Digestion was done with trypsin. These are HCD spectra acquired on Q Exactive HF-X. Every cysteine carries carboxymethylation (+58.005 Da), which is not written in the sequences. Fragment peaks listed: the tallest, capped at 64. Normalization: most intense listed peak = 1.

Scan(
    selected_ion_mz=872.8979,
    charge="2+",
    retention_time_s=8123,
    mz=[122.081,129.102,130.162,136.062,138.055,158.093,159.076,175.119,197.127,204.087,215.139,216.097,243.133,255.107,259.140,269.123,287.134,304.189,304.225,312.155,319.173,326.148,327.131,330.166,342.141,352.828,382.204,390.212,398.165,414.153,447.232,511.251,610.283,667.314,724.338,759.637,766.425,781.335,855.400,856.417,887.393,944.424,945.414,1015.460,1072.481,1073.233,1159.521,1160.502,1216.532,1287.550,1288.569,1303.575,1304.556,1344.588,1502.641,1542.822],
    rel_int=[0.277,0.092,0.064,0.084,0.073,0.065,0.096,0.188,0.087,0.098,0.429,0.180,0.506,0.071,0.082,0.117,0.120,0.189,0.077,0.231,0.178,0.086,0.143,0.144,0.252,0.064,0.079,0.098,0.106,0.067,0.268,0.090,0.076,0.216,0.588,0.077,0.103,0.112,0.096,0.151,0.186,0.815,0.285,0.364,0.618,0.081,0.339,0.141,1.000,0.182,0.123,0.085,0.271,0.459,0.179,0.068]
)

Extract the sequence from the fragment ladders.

The precursor ion (m/z 872.8979, charge 2+) has a neutral mass of 1743.781 Da.

The y series goes from the C-terminus, and its starting value is water plus a proton (19.018):
y1 175.119: +156.101 = R
y3 319.173: +144.054 = a mass that would fit G + S
y4 390.212: +71.039 = A
y5 447.232: +57.020 = G
y7 667.314: +220.082 = a mass that would fit G + Y
y8 724.338: +57.024 = G
y9 887.393: +163.055 = Y
y10 944.424: +57.031 = G
y11 1015.460: +71.036 = A
y12 1072.481: +57.021 = G
y13 1159.521: +87.040 = S
y14 1216.532: +57.011 = G
y15 1287.550: +71.018 = A
y16 1344.588: +57.038 = G
y18 1502.641: +158.053 = a mass that would fit A + S, or G + T
From the last y ion up to MH+: 242.15 = a mass that would fit K + N

Reading the b ions from the N-terminus, with a proton (1.007) as the start:
b2 243.133: +242.126 = a mass that would fit E + L/I, or K + N
b3 330.166: +87.033 = S

Across the two ladders, b 330.166 to the complement of y 1344.588: 71.04 = A

These steps get as far as [gap 242.126]SAGAGSGAGYG[gap 220.082]GA[gap 144.054]R, leaving the gaps open.

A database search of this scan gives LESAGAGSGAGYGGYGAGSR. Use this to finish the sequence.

LE weighs 242.127, for the gap of 242.126.
GY weighs 220.085, for the gap of 220.082.
GS weighs 144.053, for the gap of 144.054.
The peptide's calculated mass is 1743.781 Da.

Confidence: confident, 99%
Labelled peaks: [(175.12, "y1+"), (319.17, "y3+"), (390.21, "y4+"), (447.23, "y5+"), (667.31, "y7+"), (724.34, "y8+"), (887.39, "y9+"), (944.42, "y10+"), (1015.46, "y11+"), (1072.48, "y12+"), (1159.52, "y13+"), (1216.53, "y14+"), (1287.55, "y15+"), (1344.59, "y16+"), (1502.64, "y18+"), (243.13, "b2+"), (330.17, "b3+"), (158.09, "y1-NH3+"), (312.16, "b3-H2O+"), (511.25, "b6-H2O+"), (215.14, "a2+"), (159.08, "int. SA"), (216.10, "int. SAG"), (287.13, "int. SAGA")]